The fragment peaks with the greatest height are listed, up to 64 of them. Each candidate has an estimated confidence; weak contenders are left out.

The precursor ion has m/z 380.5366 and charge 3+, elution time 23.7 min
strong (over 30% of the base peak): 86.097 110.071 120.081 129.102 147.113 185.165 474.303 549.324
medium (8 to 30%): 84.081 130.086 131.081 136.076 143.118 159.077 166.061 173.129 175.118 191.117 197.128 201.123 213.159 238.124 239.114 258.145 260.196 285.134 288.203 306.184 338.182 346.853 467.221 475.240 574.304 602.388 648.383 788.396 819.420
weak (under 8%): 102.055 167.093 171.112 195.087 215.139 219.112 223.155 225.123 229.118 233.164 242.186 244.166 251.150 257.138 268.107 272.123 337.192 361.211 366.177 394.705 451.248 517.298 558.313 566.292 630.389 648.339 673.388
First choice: THIDVVHYR - 0.99
Mass error: -0.3 ppm; Taxon: Nasonia vitripennis; Neutral mass: 1138.588 Da
Marked peaks:
y1: 175.118
y2: 338.182
y3: 475.240
y3++: 238.124
y4: 574.304
y5++: 337.192
y6: 788.396
y6++: 394.705
y7++: 451.248
y8+++: 346.853
b2: 239.114
b4: 467.221
b5: 566.292
internal HID: 366.177
Imm-L/I: 86.097
Imm-H: 110.071
Imm-Y: 136.076

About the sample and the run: The sample is from Nasonia vitripennis. Proteins were proteolysed with trypsin. The measurements were made on Q Exactive HF.